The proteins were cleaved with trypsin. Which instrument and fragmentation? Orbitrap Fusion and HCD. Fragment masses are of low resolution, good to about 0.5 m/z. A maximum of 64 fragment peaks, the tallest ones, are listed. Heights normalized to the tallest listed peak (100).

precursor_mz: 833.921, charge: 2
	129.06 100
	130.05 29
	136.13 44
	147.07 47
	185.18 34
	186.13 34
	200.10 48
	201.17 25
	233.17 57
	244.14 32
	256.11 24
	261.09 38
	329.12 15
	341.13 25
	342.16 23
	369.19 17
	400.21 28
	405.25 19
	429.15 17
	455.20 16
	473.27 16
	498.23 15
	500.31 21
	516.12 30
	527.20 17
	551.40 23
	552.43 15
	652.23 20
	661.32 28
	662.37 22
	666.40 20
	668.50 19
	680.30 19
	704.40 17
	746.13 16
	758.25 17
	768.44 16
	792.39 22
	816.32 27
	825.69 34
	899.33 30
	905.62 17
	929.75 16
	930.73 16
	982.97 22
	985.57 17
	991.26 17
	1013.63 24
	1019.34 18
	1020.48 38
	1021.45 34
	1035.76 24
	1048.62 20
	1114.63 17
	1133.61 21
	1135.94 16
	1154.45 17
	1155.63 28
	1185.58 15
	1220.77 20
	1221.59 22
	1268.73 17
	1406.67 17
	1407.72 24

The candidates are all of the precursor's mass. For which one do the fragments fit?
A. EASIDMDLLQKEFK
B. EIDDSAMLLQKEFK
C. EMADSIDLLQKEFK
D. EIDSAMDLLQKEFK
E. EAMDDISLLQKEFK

The answer is EMADSIDLLQKEFK, option C.

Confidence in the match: high
Peak assignments: 129.06 = y_1-H2O, 147.07 = y_1, 233.17 = a_2, 261.09 = b_2, 405.25 = y_3-H2O, 429.15 = b_4-H2O, 516.12 = b_5-H2O, 551.40 = y_4, 661.32 = y_5-H2O, 668.50 = y_11^2, 792.39 = y_6, 825.69 = precursor-NH3^2, 905.62 = y_7, 1020.48 = y_8, 1133.61 = y_9, 1220.77 = y_10, 1406.67 = y_12